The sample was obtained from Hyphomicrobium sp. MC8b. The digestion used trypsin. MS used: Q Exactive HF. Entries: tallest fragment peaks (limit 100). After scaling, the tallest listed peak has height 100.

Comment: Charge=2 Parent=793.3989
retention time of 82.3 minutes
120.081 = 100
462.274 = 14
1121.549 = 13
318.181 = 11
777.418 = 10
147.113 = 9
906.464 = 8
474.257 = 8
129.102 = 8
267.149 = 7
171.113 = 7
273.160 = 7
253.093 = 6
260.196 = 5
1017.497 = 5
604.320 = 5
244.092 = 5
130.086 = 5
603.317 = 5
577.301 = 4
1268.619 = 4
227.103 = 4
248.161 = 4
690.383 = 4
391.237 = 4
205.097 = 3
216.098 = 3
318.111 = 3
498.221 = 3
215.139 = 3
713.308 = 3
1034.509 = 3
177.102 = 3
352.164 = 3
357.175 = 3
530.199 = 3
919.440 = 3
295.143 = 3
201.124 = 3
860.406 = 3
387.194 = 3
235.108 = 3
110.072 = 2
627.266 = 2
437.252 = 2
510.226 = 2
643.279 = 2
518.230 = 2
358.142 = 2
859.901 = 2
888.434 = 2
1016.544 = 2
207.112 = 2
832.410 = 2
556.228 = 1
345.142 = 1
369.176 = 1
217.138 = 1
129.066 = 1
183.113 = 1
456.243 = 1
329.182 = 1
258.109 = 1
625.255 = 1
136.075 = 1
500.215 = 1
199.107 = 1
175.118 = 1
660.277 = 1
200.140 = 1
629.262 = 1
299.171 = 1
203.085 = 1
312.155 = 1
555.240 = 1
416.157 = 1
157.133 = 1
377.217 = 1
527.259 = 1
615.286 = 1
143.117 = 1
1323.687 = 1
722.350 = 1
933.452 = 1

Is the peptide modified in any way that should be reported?
No, none to report.

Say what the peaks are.
120.081	immonium F
129.102	y1-H2O+
130.086	y1-NH3+
143.117	a2+
147.113	y1+
171.113	b2+
177.102	int GF-CO
183.113	int SL-H2O
201.124	int SL
203.085	int AM
205.097	int GF
207.112	int FS-CO
216.098	int SQ
235.108	int FS
258.109	int QE
260.196	y2+
267.149	int FF-CO
295.143	int FF
318.111	int DAM
318.181	b3+
345.142	int SQE
352.164	int GFF
391.237	y3+
462.274	y4+
577.301	y5+
690.383	y6+
777.418	y7+
906.464	y8+
1017.497	y9-NH3+
1034.509	y9+
1121.549	y10+
1268.619	y11+

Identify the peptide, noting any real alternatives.
LGFFSQESLDAMIK
Match probability: 0.99
Looks chimeric with: GADLVIAAVGIPEMVK (2+, m/z 791.95): b2+ 129.066, b3+ 244.092, b4+ 357.175, b5+ 456.243, y5+ 603.317